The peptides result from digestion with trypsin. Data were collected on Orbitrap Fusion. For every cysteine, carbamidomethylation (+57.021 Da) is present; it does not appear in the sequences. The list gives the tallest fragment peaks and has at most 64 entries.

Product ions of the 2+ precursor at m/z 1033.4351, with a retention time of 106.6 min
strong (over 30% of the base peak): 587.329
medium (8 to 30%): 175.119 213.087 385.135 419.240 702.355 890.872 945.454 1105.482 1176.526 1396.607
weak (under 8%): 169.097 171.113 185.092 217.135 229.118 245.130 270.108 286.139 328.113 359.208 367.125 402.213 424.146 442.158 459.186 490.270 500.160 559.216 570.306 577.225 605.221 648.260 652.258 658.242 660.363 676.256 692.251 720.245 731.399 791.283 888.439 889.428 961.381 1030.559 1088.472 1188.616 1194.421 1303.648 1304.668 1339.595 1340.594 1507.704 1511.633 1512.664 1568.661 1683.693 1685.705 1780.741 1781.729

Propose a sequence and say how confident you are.
GLDPDGDGYACGWDPAPFR
Confidence in the match: 99%

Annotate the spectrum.
m/z 175.119: y1
m/z 419.240: y3
m/z 490.270: y4
m/z 587.329: y5
m/z 702.355: y6
m/z 888.439: y7
m/z 945.454: y8
m/z 1105.482: y9
m/z 1176.526: y10
m/z 1339.595: y11
m/z 1396.607: y12
m/z 1511.633: y13
m/z 1568.661: y14
m/z 1683.693: y15
m/z 1780.741: y16
m/z 890.872: y16++
m/z 171.113: b2
m/z 286.139: b3
m/z 961.381: b10
m/z 402.213: y3-NH3
m/z 570.306: y5-NH3
m/z 1088.472: y9-NH3
m/z 652.258: b7-H2O
m/z 169.097: internal-PA
m/z 185.092: internal-DP-CO
m/z 213.087: internal-DP
m/z 217.135: internal-PF-CO
m/z 229.118: internal-LD
m/z 245.130: internal-PF
m/z 270.108: internal-PDG
m/z 328.113: internal-DPD
m/z 385.135: internal-DPDG
m/z 442.158: internal-PDGDG
m/z 605.221: internal-PDGDGY
m/z 1340.594: y11 M+1

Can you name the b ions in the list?
b2, b3 and b10.

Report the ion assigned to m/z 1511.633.
m/z 1511.633 is labelled y13, which refers to the last 13 residues (DGYACGWDPAPFR), charge 1+.

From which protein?
Excalibur calcium-binding domain-containing protein (SPO2968, Q5LP81, Ruegeria pomeroyi), residues 280 to 298.